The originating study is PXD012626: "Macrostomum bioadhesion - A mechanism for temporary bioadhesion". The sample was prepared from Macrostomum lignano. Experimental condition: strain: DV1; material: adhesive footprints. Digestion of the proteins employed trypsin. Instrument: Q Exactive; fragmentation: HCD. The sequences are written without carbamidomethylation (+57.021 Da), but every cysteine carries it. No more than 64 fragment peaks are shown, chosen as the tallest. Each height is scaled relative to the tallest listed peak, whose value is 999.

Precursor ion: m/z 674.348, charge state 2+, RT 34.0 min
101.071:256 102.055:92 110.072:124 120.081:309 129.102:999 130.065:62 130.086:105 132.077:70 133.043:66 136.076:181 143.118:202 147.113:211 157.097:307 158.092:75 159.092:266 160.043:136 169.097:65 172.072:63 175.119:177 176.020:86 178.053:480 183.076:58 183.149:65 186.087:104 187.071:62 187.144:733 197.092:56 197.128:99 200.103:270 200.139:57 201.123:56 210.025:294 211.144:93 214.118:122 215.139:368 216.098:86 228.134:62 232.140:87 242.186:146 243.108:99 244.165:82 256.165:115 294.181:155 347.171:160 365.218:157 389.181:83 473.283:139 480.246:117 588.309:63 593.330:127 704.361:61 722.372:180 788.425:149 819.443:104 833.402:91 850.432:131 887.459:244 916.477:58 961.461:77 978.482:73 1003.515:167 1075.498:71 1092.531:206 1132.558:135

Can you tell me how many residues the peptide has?
Length: 12 residues.

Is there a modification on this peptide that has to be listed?
The answer is no.

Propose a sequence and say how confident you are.
GVVNQQELDAFK [99%]

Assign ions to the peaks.
101.071 = imm Q, 102.055 = imm E, 120.081 = imm F, 129.102 = a2, 130.086 = y1-NH3, 147.113 = y1, 157.097 = b2, 256.165 = b3, 294.181 = y2, 365.218 = y3, 480.246 = y4, 593.330 = y5, 704.361 = y6-H2O, 722.372 = y6, 833.402 = y7-NH3, 850.432 = y7, 961.461 = y8-NH3, 978.482 = y8, 1075.498 = y9-NH3, 1092.531 = y9

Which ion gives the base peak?
m/z 129.102 is identified as a2, representing the first 2 residues (GV), charge 1+, minus CO.

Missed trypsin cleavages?
No missed sites.